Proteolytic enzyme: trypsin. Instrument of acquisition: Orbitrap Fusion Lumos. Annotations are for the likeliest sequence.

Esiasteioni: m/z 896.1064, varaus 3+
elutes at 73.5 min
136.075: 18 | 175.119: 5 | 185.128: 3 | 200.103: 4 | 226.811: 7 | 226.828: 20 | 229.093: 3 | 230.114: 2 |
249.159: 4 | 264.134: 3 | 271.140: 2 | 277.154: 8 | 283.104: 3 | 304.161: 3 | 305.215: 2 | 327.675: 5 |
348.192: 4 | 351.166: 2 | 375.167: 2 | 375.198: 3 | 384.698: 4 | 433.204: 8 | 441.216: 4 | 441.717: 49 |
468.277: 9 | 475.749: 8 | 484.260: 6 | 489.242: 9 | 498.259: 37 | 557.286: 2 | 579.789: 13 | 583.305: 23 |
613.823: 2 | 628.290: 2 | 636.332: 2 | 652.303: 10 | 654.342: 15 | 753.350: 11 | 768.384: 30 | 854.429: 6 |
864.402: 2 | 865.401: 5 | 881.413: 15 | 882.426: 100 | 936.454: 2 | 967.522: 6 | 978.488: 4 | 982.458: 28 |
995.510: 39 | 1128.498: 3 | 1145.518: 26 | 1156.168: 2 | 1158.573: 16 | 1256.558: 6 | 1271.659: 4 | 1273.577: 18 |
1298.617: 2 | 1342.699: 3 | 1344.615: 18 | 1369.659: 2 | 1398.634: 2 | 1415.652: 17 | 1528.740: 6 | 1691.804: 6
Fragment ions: {"y1": 175.12, "y2": 304.16, "y3": 375.20, "y4": 489.24, "y5": 652.30, "y6": 753.35, "y7": 881.41, "y8": 982.46, "y9": 1145.52, "y10": 1273.58, "y11": 1344.62, "y12": 1415.65, "y13": 1528.74, "y14": 1691.80, "b1": 468.28, "b2": 583.31, "b3": 654.34, "b4": 768.38, "b5": 882.43, "b6": 995.51, "b7": 1158.57, "b8": 1271.66, "b9": 1342.70, "y9-NH3": 1128.50, "y10-NH3": 1256.56, "y10-H2O^2": 628.29, "y12-NH3": 1398.63, "b3-H2O": 636.33, "b5-NH3": 865.40, "b6-NH3": 978.49, "a5": 854.43, "a6": 967.52, "internal-LA": 185.13, "internal-AQ": 200.10, "internal-NN": 229.09, "internal-TQ": 230.11, "internal-IY-CO": 249.16, "internal-AAQ": 271.14, "internal-IY": 277.15, "internal-YLA": 348.19, "Imm-Y": 136.08, "intact tag": 305.22}
Possible peptides:
- [TMTpro]-YDANNIYLAAQYTQTYNAT[Formyl]R [fairly confident, 90%]
Elemental formula: C113[13C]7H177N29[15N]2O39 | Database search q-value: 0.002 | Precursor neutral mass: 2685.297 Da